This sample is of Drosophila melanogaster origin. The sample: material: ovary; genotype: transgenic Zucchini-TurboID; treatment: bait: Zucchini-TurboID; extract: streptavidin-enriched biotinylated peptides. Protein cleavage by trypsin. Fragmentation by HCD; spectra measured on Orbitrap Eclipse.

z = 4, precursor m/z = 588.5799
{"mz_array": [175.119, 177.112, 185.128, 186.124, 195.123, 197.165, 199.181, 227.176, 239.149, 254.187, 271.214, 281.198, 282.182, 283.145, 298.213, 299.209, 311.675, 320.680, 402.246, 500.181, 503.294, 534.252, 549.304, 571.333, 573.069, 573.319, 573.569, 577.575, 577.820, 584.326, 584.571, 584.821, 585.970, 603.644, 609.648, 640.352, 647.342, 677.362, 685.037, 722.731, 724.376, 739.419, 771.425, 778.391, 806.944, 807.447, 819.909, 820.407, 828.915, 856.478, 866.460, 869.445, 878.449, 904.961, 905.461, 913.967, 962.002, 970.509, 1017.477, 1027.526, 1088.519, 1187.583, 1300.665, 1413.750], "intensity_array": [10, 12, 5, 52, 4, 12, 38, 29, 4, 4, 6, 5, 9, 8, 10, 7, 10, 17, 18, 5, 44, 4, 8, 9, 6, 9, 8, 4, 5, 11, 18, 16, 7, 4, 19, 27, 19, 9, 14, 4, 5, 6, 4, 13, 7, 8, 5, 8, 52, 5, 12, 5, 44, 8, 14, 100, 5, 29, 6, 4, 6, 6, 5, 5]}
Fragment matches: 175.119 (y1 +R) | 402.246 (y4 +GVA) | 503.294 (y5 +T) | 640.352 (y6 +H) | 320.680 (y6²⁺) | 739.419 (y7 +V) | 677.362 (y13²⁺) | 778.391 (y15²⁺ +SD) | 828.915 (y16²⁺ +T) | 878.449 (y17²⁺ +V) | 585.970 (y17³⁺) | 913.967 (y18²⁺ +A) | 609.648 (y18³⁺) | 970.509 (y19²⁺ +I) | 647.342 (y19³⁺) | 685.037 (y20³⁺ +L) | 722.731 (y21³⁺ +L) | 299.209 (b2 +K(+57.02)L) | 771.425 (b14²⁺) | 806.944 (b15²⁺ +A) | 856.478 (b16²⁺ +V) | 311.675 (y6-H2O²⁺) | 819.909 (y16-H2O²⁺) | 820.407 (y16-NH3²⁺) | 869.445 (y17-H2O²⁺) | 904.961 (y18-H2O²⁺) | 905.461 (y18-NH3²⁺) | 962.002 (y19-NH3²⁺) | 281.198 (b2-H2O) | 282.182 (b2-NH3) | 254.187 (b4-H2O²⁺) | 271.214 (a2) | 584.326 (precursor-NH3⁴⁺) | 185.128 (int(IA)) | 199.181 (int(LL-CO)) | 227.176 (int(LL)) | 298.213 (int(LIA)) | 584.571 (precursor-NH3⁴⁺ M+1) | 584.821 (precursor-NH3⁴⁺ M+2) | 807.447 (b15²⁺ M+1)
Assignment: K(+57.02)LLIAVTSDRGLC(+57.02)GAVHTGVAR
Chance of being right: 65%
Alternatives: (+57.02)-KLLIAVTSDRGLC(+57.02)GAVHTGVAR (25%)
From protein: ATP synthase subunit gamma, mitochondrial (ATPsyngamma, O01666)
Observed mass: 2350.290 Da